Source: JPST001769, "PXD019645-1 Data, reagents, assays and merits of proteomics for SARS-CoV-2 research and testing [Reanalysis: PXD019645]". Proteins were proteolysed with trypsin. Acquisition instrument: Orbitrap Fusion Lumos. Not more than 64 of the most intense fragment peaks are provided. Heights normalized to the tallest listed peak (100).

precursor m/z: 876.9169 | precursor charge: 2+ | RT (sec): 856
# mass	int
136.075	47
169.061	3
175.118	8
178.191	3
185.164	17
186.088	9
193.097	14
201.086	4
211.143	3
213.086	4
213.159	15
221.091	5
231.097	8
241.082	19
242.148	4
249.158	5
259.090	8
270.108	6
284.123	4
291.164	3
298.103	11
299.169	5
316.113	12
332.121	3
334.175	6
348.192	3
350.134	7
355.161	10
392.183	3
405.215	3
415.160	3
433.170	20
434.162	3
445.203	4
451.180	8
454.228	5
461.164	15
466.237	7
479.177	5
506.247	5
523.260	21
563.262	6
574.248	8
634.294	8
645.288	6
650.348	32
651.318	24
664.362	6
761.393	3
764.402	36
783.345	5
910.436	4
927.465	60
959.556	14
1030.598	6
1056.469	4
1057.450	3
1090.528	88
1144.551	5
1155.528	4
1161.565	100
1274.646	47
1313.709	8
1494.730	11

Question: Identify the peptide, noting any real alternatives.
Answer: EEGYLAYYLQGGFSR
Match confidence: 99%

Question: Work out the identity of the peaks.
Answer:
* 136.075 = imm. Y
* 175.118 = y1
* 186.088 = int. QG
* 193.097 = int. GY-CO
* 221.091 = int. GY
* 231.097 = a2
* 241.082 = b2-H2O
* 242.148 = int. LQ
* 259.090 = b2
* 298.103 = b3-H2O
* 299.169 = int. LQG
* 316.113 = b3
* 332.121 = int. EGY-H2O
* 334.175 = int. GYL
* 348.192 = int. YLA
* 350.134 = int. EGY
* 405.215 = int. YLQ
* 451.180 = a4
* 461.164 = b4-H2O
* 466.237 = y4
* 479.177 = b4
* 523.260 = y5
* 574.248 = b5-H2O
* 634.294 = y6-NH3
* 645.288 = b6-H2O
* 651.318 = y6
* 764.402 = y7
* 910.436 = y8-NH3
* 927.465 = y8
* 1090.528 = y9
* 1161.565 = y10
* 1274.646 = y11
* 1494.730 = y13

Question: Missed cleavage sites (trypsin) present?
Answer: No site was missed.

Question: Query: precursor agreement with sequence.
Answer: With a calculated m/z of 876.9150, the error comes to +2.1 ppm.

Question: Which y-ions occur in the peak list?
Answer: y1, y4, y5, y6, y7, y8, y9, y10, y11 and y13.